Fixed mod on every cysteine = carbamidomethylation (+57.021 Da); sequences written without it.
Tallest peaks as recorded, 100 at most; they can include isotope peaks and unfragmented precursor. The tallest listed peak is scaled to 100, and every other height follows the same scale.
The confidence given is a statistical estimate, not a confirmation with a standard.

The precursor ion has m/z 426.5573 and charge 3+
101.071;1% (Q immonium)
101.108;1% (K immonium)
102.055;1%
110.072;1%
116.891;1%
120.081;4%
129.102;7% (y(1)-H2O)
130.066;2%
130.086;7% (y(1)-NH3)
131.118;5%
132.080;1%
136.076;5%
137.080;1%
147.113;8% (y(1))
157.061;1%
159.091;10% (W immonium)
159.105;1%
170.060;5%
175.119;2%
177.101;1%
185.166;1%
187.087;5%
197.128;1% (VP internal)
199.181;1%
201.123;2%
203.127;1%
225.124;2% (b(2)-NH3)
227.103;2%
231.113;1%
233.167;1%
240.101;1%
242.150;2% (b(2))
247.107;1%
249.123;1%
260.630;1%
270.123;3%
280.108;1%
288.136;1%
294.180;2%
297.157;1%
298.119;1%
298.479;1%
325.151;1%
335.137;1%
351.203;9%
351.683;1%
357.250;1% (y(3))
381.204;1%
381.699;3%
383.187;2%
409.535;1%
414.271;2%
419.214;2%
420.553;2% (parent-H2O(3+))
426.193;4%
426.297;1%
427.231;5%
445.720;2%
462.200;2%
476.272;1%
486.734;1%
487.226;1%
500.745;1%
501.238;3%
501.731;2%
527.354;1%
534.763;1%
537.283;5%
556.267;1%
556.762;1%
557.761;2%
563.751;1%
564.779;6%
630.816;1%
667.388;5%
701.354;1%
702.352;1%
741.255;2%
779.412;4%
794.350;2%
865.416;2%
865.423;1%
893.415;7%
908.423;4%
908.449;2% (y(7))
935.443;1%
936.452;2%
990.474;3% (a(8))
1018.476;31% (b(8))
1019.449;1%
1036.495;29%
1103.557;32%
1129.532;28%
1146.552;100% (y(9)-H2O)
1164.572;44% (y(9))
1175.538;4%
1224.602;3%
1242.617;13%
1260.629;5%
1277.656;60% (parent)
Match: LQQEWVVPLK + a calcium ion in place of two protons (+37.947 Da) (site open) (confidence 85%)
Precursor neutral mass: 1276.650 Da

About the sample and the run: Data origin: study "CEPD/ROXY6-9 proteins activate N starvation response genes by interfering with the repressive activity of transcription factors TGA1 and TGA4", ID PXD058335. This one is from Arabidopsis thaliana. Conditions of this sample: strain: Col-0; material: root; treatment: biotin 150 µM, 1 h; extract: streptavidin pull-down of biotinylated proteins. The digesting enzyme was trypsin. Acquired on Q Exactive HF. Peaks come from MaxQuant's processed lists, in which most multiply charged fragments are given as 1+.